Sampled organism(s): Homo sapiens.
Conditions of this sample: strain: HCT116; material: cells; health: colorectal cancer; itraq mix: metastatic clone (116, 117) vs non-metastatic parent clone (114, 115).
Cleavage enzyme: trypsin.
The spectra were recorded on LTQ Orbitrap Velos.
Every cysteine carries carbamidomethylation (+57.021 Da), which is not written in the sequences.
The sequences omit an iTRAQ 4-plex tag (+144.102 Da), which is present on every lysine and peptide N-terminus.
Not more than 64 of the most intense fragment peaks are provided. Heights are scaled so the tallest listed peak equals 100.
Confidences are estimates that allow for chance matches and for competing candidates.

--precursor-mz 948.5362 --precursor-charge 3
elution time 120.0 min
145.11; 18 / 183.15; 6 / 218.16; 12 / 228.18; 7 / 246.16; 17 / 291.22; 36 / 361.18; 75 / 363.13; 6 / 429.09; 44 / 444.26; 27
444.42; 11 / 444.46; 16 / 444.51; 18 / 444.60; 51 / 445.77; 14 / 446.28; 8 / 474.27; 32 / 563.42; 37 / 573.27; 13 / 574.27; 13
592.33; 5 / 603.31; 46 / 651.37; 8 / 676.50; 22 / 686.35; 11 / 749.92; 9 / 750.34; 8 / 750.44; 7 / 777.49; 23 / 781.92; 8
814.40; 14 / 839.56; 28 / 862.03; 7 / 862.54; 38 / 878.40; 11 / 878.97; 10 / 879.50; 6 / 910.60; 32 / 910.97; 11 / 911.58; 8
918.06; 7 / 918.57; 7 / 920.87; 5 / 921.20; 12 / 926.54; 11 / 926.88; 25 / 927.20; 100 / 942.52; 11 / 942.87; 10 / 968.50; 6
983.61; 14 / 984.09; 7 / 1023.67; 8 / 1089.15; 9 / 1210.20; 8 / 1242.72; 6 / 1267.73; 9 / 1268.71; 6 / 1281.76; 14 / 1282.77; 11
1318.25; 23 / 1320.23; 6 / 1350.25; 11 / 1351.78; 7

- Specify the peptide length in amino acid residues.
  19 residues.

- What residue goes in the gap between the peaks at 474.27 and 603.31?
  Measured gap 129.04 versus residue mass 129.04: a match to glutamate (E).

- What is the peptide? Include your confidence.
  TDLEM(ox)QIEGLKEELAYLKK
ID confidence: 0.99

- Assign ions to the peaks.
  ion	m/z
y1+	291.22
y2+	563.42
y3+	676.50
y4+	839.56
y5+	910.60
y6+	1023.67
y8+	1281.76
y9++	777.49
y11++	862.54
y13++	983.61
b1+	246.16
b2+	361.18
b3+	474.27
b4+	603.31
b5+	750.34
b6+	878.40
b11++	781.92
b13++	910.97
y12-H2O++	918.06
b5-CH4SO+	686.35
b6-CH4SO+	814.40
a1+	218.16
a3+	446.28
precursor-CH4SO+++	927.20
precursor-H2O+++	942.52
precursor-NH3+++	942.87
intact tag	145.11
y12-H2O++ isotope	918.57
y13++ isotope	984.09
y8+ isotope	1282.77